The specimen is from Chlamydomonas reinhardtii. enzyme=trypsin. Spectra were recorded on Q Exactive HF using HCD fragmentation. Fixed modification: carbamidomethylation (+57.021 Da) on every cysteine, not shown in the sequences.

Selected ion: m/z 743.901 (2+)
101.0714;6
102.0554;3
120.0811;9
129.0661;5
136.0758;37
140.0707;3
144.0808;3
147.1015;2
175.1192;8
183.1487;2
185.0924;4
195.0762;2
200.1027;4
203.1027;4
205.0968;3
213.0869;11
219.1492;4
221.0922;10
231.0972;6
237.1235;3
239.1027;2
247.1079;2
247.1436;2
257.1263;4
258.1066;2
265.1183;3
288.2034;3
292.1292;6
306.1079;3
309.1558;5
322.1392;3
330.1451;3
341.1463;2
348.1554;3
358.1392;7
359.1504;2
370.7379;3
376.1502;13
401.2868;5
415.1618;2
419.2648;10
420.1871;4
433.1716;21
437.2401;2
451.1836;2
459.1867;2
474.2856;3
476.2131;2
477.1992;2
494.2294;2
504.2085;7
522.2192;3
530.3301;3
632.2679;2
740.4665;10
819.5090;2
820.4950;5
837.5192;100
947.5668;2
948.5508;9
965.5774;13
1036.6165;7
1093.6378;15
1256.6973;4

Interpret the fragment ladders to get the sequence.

Given a precursor m/z of 743.901 and a charge of 2+, the neutral mass equals 1485.787 Da.

Reading the y ions from the C-terminus, with water plus a proton (19.018) as the start:
y1 175.1192: +156.1014 = R
y2 288.2034: +113.0842 = L/I
y3 401.2868: +113.0834 = L/I
y4 530.3301: +129.0433 = E
y6 740.4665: +210.1364 = possibly L/I + P (order not shown)
y7 837.5192: +97.0527 = P
y8 965.5774: +128.0582 = Q
y9 1036.6165: +71.0391 = A
y10 1093.6378: +57.0213 = G
y11 1256.6973: +163.0595 = Y
Intact peptide (MH+) less the final y ion: 230.10 = possibly E + T, or M + V (order not shown)

The b-ion series, read from the N-terminus, with a start of 1.007 (one proton):
b2 231.0972: +230.0899 = possibly E + T, or M + V (order not shown)
b4 451.1836: +220.0864 = possibly G + Y (order not shown)
b5 522.2192: +71.0356 = A

These steps get as far as [230.0899]YGAQP[210.1364]ELLR, leaving the gaps open. L stands for leucine or isoleucine, which have the same mass.

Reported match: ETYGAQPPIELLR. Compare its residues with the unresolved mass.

- ET: calculated 230.090, observed 230.0899
- PI: calculated 210.137, observed 210.1364
Total: 1485.783 Da calculated, 1485.787 Da from the precursor.

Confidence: 99%
Ions assigned: 101.0714 = Imm-Q; 102.0554 = a1; 129.0661 = internal GA; 136.0758 = Imm-Y; 175.1192 = y1; 200.1027 = internal AQ; 203.1027 = a2; 213.0869 = b2-H2O; 221.0922 = internal YG; 231.0972 = b2; 237.1235 = internal TY-CO; 247.1079 = internal TY-H2O; 257.1263 = internal GAQ; 265.1183 = internal TY; 288.2034 = y2; 292.1292 = internal YGA; 322.1392 = internal TYG; 370.7379 = y6^2; 376.1502 = b3-H2O; 401.2868 = y3; 419.2648 = y7^2; 420.1871 = internal YGAQ; 433.1716 = b4-H2O; 437.2401 = internal PPIE; 451.1836 = b4; 474.2856 = y8-H2O^2; 504.2085 = b5-H2O; 522.2192 = b5; 530.3301 = y4; 632.2679 = b6-H2O; 740.4665 = y6; 819.5090 = y7-H2O; 820.4950 = y7-NH3; 837.5192 = y7; 947.5668 = y8-H2O; 948.5508 = y8-NH3; 965.5774 = y8; 1036.6165 = y9; 1093.6378 = y10; 1256.6973 = y11